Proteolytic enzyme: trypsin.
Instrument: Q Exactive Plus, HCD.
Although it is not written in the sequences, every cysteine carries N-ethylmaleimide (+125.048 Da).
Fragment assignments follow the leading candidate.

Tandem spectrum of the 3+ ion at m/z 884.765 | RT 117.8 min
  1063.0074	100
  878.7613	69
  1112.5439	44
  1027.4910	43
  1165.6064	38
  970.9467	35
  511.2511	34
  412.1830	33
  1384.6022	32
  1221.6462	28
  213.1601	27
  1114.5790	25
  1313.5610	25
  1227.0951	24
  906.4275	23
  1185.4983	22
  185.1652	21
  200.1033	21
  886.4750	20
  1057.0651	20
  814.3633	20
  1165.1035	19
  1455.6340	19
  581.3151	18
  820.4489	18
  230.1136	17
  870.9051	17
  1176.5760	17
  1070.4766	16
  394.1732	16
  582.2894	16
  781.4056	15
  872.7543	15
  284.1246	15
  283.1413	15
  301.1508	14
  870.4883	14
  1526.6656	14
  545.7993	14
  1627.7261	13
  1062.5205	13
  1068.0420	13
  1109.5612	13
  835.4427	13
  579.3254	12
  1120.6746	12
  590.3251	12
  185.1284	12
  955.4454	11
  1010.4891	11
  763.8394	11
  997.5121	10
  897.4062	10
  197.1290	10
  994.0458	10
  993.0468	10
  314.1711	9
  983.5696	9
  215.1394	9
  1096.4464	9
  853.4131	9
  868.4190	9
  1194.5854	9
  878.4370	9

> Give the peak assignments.
579.3254 = y4; 868.4190 = y7; 955.4454 = y8; 1070.4766 = y9; 1185.4983 = y10; 1313.5610 = y11; 1384.6022 = y12; 1455.6340 = y13; 1526.6656 = y14; 763.8394 = y14 2+; 1627.7261 = y15; 814.3633 = y15 2+; 870.9051 = y16 2+; 906.4275 = y17 2+; 970.9467 = y18 2+; 1027.4910 = y19 2+; 1063.0074 = y20 2+; 1112.5439 = y21 2+; 1176.5760 = y22 2+; 1227.0951 = y23 2+; 200.1033 = b2; 301.1508 = b3; 283.1413 = b3-H2O; 284.1246 = b3-NH3; 412.1830 = b4-NH3; 511.2511 = b5-NH3; 582.2894 = b6-NH3; 878.7613 = p-H2O 3+; 185.1284 = AL internal; 197.1290 = LT-H2O internal; 215.1394 = LT internal; 230.1136 = TQ internal; 314.1711 = ALE internal

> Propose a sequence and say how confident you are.
QATQVALEALTAAAQDN(+0.98)SSSDEKFR (0.99)

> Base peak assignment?
Peak at m/z 1063.0074, assigned y20 2+: the last 20 residues (ALEALTAAAQDNSSSDEKFR), charge 2+.

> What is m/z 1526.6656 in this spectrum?
The peak at m/z 1526.6656 comes from y14, that is, the last 14 residues (AAAQDNSSSDEKFR), charge 1+.